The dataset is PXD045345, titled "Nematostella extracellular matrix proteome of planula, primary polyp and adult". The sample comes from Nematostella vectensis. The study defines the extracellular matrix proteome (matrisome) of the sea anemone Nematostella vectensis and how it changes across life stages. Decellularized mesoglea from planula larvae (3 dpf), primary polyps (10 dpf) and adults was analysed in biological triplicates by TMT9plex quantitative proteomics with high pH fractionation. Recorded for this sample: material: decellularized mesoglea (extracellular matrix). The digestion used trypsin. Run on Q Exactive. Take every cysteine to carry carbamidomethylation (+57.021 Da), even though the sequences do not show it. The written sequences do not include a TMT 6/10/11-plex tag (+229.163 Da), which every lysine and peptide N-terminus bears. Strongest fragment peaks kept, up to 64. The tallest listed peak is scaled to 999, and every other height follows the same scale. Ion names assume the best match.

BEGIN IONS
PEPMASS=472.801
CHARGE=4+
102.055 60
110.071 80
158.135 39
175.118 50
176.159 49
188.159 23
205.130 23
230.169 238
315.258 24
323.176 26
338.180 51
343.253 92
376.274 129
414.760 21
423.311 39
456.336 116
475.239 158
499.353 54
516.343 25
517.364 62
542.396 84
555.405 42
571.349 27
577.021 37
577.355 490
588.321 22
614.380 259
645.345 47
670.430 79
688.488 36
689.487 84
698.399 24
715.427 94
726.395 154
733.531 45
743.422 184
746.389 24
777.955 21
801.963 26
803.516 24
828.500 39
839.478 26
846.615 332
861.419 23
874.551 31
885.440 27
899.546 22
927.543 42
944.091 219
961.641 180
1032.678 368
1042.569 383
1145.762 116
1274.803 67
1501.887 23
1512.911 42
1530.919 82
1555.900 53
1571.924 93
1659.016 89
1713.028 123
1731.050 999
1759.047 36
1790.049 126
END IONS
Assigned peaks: 102.06 [imm. E], 230.17 [tag ion], 315.26 [a1], 343.25 [b1], 376.27 [y1], 499.35 [b2], 614.38 [b3], 715.43 [a4], 726.40 [b4-NH3], 733.53 [y2], 743.42 [b4], 839.48 [b5-NH3], 846.62 [y3], 899.55 [a6], 927.54 [b6], 961.64 [y4], 1032.68 [y5], 1042.57 [b7], 1145.76 [y6], 1274.80 [y7], 1512.91 [b9]
First choice: LRDEIADLKK
Posterior probability: 99%
Modified residues: only the fixed ones
Intensity explained: 43%
Bonds covered: 9 of 9
Protein's organism: Nematostella vectensis
Precursor neutral mass: 1887.175 Da